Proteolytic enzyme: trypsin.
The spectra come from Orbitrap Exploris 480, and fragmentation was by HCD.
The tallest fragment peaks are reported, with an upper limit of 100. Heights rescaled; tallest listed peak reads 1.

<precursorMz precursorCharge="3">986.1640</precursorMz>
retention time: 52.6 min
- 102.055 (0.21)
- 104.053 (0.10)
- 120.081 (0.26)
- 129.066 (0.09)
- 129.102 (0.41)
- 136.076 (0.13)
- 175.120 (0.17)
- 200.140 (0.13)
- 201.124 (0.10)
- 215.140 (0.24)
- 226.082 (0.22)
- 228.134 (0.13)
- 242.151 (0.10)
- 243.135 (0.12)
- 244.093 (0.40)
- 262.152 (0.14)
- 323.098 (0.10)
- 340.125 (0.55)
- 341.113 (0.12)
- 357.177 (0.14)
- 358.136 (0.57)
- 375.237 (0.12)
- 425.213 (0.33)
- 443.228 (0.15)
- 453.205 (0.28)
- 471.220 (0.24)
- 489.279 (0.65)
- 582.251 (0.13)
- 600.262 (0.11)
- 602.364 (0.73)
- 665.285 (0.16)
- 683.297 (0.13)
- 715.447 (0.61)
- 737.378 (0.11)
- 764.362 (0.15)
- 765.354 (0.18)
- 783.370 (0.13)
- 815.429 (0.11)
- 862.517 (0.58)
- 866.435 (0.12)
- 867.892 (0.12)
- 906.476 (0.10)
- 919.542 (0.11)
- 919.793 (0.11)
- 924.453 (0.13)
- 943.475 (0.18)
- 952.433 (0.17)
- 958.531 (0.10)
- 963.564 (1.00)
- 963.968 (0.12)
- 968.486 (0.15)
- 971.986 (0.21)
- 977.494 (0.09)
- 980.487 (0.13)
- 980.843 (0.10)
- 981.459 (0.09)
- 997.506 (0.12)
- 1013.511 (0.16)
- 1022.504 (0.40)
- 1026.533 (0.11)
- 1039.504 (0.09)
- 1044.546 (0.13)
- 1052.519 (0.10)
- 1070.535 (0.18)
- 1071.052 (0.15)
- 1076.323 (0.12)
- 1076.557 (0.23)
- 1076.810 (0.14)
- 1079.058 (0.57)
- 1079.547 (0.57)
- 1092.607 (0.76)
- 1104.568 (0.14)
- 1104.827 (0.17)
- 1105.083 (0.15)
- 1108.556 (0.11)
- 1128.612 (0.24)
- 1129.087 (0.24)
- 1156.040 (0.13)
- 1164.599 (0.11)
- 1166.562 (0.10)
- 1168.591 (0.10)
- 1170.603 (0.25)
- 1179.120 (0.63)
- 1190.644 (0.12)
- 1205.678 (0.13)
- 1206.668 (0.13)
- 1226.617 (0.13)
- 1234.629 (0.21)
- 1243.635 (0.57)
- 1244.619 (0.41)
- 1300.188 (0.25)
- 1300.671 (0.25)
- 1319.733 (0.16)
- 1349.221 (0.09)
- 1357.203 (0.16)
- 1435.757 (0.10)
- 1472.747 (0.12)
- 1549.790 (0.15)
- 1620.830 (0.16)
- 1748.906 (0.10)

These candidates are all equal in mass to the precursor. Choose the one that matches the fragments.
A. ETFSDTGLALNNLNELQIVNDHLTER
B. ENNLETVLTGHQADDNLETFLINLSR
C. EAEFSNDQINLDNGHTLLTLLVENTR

B
Matching b and y ions: 1 for A, 26 for B and 1 for C.

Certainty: 0.99
Peak labels:
175.120  y1
262.152  y2
375.237  y3
489.279  y4
602.364  y5
715.447  y6
862.517  y7
963.564  y8
1092.607  y9
1205.678  y10
1319.733  y11
1549.790  y13
1620.830  y14
1748.906  y15
943.475  y16++
971.986  y17++
1022.504  y18++
1079.058  y19++
1179.120  y21++
1243.635  y22++
1300.188  y23++
1357.203  y24++
244.093  b2
358.136  b3
471.220  b4
600.262  b5
866.435  y15-NH3++
1013.511  y18-H2O++
1070.535  y19-NH3++
1170.603  y21-NH3++
1234.629  y22-H2O++
226.082  b2-H2O
340.125  b3-H2O
341.113  b3-NH3
453.205  b4-H2O
582.251  b5-H2O
683.297  b6-H2O
867.892  b16-NH3++
102.055  a1
443.228  a4
980.487  precursor-NH3+++
200.140  int. NL-CO
201.124  int. TV
215.140  int. LT
228.134  int. NL
243.135  int. LE
357.177  int. NLE
120.081  Imm-F